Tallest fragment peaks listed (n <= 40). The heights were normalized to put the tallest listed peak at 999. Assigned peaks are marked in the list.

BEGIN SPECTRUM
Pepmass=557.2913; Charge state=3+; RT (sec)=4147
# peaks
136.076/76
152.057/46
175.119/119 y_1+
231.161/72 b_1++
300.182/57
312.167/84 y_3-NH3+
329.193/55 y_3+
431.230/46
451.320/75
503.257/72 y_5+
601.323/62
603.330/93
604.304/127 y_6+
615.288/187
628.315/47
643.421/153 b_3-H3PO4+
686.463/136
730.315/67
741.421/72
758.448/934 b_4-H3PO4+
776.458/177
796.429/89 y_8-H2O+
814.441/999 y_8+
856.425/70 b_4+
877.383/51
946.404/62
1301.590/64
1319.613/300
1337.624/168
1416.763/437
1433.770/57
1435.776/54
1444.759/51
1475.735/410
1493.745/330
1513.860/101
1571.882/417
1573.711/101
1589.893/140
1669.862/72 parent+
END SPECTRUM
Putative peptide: [+304.2071]-RIS[+79.9663]DPLTSSPGR (0.99)
Molecular formula: C61[13C]7H118N19[15N]2O25P | Theoretical neutral mass: 1668.8521 Da | Error: -0.0 ppm | Explained intensity: 42% | Protein's organism: Mus musculus | Order taken from the database: I2-D4, P5-L6, P10-G11

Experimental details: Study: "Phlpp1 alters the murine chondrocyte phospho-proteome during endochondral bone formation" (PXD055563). Organism of origin: Mus musculus. Proteins were subjected to digestion with trypsin. Which instrument? Orbitrap Fusion Lumos.